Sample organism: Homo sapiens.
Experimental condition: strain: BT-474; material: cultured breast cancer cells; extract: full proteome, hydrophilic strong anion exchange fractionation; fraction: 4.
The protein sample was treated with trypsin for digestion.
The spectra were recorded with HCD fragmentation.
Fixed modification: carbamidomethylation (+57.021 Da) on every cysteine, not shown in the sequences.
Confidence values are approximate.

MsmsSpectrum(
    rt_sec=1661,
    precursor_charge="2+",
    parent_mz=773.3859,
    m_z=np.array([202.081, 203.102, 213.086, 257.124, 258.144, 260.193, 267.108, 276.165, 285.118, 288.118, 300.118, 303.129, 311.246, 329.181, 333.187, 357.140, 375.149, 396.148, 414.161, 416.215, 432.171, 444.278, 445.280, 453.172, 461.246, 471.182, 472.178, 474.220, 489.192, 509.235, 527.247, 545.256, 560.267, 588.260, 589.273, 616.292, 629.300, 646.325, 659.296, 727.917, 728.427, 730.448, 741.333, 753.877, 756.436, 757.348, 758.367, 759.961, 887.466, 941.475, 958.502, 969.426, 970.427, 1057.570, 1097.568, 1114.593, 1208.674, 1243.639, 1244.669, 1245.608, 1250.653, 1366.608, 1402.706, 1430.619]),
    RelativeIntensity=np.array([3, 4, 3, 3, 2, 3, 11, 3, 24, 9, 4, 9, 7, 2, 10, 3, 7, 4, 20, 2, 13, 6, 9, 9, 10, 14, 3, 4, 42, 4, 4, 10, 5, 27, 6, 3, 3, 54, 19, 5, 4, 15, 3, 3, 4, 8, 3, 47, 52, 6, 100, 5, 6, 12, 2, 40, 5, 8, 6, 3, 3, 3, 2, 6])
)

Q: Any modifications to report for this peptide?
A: Yes, the peptide has carbamylation on the N-terminus.

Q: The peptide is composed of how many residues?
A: Its length is 15 residues.

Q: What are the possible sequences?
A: (carb)-ASTEGVAIQGQQGTR
Confidence: confident, 99%
Next best: -

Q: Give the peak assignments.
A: 202.081 b2 | 257.124 int(QQ) | 276.165 y2 | 285.118 b3-H2O | 288.118 int(TEG) | 303.129 b3 | 333.187 y3 | 375.149 int(STEG) | 414.161 b4-H2O | 432.171 b4 | 461.246 y4 | 471.182 b5-H2O | 489.192 b5 | 560.267 a6 | 588.260 b6 | 629.300 y6-NH3 | 646.325 y6 | 659.296 b7 | 887.466 y8 | 941.475 y9-NH3 | 958.502 y9 | 1057.570 y10 | 1097.568 y11-NH3 | 1114.593 y11 | 1243.639 y12

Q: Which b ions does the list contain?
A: b2, b3, b4, b5, b6 and b7.

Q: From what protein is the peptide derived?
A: Nuclear pore complex protein Nup205 (NUP205, Q92621), residues 70 to 84.